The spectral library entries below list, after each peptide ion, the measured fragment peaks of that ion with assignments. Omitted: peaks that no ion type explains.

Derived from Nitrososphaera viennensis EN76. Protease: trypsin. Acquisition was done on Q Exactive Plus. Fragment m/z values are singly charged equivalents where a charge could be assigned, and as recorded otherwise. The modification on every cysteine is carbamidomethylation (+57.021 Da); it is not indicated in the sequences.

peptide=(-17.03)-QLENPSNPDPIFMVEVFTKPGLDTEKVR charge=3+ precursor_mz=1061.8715
225.1237	9 <b2>
226.0825	7 <internal EN-H2O>
244.0927	14 <internal EN>
281.1241	17 <internal NPS-H2O>
299.1355	19 <internal NPS>
310.1394	1 <internal PDP>
326.1705	3 <a3>
354.1665	10 <b3>
358.2129	2 <internal PIF>
440.2146	5 <a4>
450.2015	4 <b4-H2O>
468.2098	31 <b4>
511.2125	4 <internal PSNPD>
565.2616	6 <b5>
570.2896	3 <internal PDPIF>
632.3734	12 <y5>
634.2811	3 <b6-H2O>
635.2692	4 <b6-NH3>
701.3306	4 <internal PDPIFM>
998.5278	2 <y17++>
1014.5582	56 <y9>
1142.6500	6 <y10>
1200.6300	2 <y21-H2O++>
1243.6995	9 <y11>
1390.7756	16 <y12>
1489.8243	6 <y13>
1618.8835	15 <y14>
1717.9460	6 <y15>
2206.1902	52 <y19>
2418.2793	100 <y21>
2532.3169	11 <y22>
2716.4094	13 <y24>
Estimated probability: 0.99

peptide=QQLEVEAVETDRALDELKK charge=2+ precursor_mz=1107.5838
239.1120	10 <b2-H2O>
240.0979	13 <b2-NH3>
242.1875	9 <internal LK>
243.1347	13 <internal LE>
257.1244	44 <b2>
275.2080	44 <y2>
353.1819	31 <b3-NH3>
370.2079	11 <b3>
388.2915	16 <y3>
481.2398	14 <b4-H2O>
482.2230	49 <b4-NH3>
499.2581	5 <b4>
517.3325	56 <y4>
580.3127	10 <b5-H2O>
581.2925	28 <b5-NH3>
598.3195	14 <b5>
632.3661	6 <y5>
710.3362	6 <b6-NH3>
972.5901	41 <y8>
1098.5793	100 <prec-H2O++>
1188.6665	7 <y10>
1317.7003	36 <y11>
1416.7904	7 <y12>
1470.7563	11 <y13-NH3>
1487.8217	28 <y13>
1616.8419	44 <y14>
1680.8080	23 <b15-NH3>
1697.8293	43 <b15>
1715.9373	25 <y15>
1809.8617	12 <b16-NH3>
1827.8979	7 <y16-NH3>
1844.9688	13 <y16>
1922.9340	13 <b17-NH3>
Estimated probability: 0.99

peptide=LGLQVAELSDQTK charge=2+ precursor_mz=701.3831
101.0716	22 <imm(Q)>
129.1022	67 <y1-H2O>
143.1175	26 <a2>
171.1119	22 <b2>
284.1964	16 <b3>
412.2531	21 <b4>
578.2784	24 <y5>
691.3625	13 <y6>
891.4502	100 <y8>
990.5043	62 <y9>
Estimated probability: 0.99